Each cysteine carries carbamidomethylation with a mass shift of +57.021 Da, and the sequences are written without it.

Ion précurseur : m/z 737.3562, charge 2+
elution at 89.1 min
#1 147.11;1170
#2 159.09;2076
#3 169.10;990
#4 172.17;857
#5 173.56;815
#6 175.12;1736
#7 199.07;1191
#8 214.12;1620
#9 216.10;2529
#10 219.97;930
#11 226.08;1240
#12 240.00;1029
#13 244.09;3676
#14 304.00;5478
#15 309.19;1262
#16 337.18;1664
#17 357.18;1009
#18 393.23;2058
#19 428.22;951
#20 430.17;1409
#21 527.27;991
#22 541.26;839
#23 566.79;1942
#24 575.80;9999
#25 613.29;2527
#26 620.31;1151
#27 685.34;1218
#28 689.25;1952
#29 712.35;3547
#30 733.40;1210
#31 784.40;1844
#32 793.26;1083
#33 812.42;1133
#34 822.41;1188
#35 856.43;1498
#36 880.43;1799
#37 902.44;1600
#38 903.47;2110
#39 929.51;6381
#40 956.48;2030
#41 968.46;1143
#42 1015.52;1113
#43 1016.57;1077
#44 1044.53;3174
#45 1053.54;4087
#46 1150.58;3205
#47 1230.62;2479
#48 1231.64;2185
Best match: NEWDPVISWAEK
Estimated confidence: almost certain
PTMs: none | Elemental formula: C68H96N16O21 | Intensity explained: 27% | Backbone bonds with an ion: 6 of 11 | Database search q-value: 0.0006 | Species: Bos taurus | Measured neutral mass: 1472.698 Da | Stretches of unproven order: N1-E2, P5-V6, S8-E11
Fragment matches:
147.11 y1
620.31 y5
733.40 y6
929.51 y8
1044.53 y9
1230.62 y10
244.09 b2
430.17 b3
226.08 b2-H2O
216.10 a2
159.09 immonium W

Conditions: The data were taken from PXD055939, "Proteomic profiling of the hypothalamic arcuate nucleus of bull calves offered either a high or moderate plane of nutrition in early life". Species: Bos taurus. Experimental condition: material: hypothalamic arcuate nucleus. Digestion: trypsin. These are HCD spectra acquired on Q Exactive HF.